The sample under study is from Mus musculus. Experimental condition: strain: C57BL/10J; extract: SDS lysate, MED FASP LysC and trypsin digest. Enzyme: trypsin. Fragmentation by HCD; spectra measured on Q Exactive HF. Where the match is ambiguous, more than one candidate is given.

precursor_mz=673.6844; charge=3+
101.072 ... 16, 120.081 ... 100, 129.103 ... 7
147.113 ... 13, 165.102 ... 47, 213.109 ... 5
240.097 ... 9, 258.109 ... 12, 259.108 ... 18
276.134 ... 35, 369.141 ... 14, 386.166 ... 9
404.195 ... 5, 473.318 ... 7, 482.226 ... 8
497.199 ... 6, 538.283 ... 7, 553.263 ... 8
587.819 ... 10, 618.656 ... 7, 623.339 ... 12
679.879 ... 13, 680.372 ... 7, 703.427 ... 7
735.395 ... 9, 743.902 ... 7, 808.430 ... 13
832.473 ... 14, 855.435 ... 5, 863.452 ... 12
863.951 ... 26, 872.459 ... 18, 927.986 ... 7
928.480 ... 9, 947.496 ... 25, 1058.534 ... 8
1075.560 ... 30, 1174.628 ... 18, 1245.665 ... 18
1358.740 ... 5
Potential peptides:
#1 FQQEQLAVQDEMVRVAK: 0.99
Molecular formula: C87H143N25O28S
Theoretical neutral mass: 2018.0255 Da
Precursor mass error: +2.9 ppm
Intensity explained: 80%
Backbone bonds with an ion: 12 of 16
Protein: MICOS complex subunit Mic25 (Chchd6, Q91VN4)
Location: 128-144
Protein's organism: Mus musculus
Measured neutral mass: 2018.031 Da
Order taken from the database: F1-Q2, M12-V13, R14-A16
Labelled peaks: 101.072 = imm(Q); 120.081 = imm(F); 129.103 = y1-H2O; 147.113 = y1; 240.097 = internal-QE-H2O; 258.109 = internal-QE; 259.108 = b2-NH3; 276.134 = b2; 386.166 = internal-QQE; 404.195 = b3; 473.318 = y4; 538.283 = y9^2; 587.819 = y10^2; 623.339 = y11^2; 679.879 = y12^2; 703.427 = y6; 735.395 = y13-NH3^2; 743.902 = y13^2; 808.430 = y14^2; 832.473 = y7; 863.452 = y15-H2O^2; 863.951 = y15-NH3^2; 872.459 = y15^2; 947.496 = y8; 1058.534 = y9-NH3; 1075.560 = y9; 1174.628 = y10; 1245.665 = y11; 1358.740 = y12